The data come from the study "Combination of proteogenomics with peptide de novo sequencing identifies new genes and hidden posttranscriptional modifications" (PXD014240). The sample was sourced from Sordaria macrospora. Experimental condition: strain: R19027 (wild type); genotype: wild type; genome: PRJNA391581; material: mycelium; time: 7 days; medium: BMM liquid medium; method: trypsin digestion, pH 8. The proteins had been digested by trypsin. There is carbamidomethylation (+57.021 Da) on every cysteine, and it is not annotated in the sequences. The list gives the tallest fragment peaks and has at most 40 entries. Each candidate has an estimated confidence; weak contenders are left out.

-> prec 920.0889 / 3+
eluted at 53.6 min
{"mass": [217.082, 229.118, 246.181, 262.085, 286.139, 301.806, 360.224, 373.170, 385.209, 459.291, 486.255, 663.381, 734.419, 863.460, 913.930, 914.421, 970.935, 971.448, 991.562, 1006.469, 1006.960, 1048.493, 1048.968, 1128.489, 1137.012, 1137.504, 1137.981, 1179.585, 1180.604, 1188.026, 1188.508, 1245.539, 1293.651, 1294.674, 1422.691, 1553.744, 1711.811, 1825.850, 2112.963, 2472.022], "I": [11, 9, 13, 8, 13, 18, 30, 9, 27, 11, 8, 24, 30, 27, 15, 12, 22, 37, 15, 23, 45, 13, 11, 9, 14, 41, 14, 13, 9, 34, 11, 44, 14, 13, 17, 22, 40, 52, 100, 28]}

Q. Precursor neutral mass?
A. Result 2757.245 Da; calc: (m/z − 1.00728) × 3.

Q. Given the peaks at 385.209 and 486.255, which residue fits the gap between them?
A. Observed difference: 101.046. Matching residue: threonine (T). Residue mass: 101.048.

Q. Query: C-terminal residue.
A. K, that is, lysine.

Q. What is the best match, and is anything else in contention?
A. VGIDTCTADNGTMENGMKEAGFVNVK [99%]

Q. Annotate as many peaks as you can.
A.
217.082,int(DT)
229.118,int(ID)
246.181,y2+
262.085,int(TC)
286.139,int(GID)
360.224,y3+
385.209,b4+
459.291,y4+
486.255,b5+
663.381,y6+
734.419,y7+
863.460,y8+
914.421,prec-NH3+++
970.935,y18++
991.562,y9+
1006.469,y19++
1128.489,y21-NH3++
1137.012,y21++
1293.651,y12+
1422.691,y13+
1553.744,y14+
1711.811,y16+
1825.850,y17+
2112.963,y20+
2472.022,y23-NH3+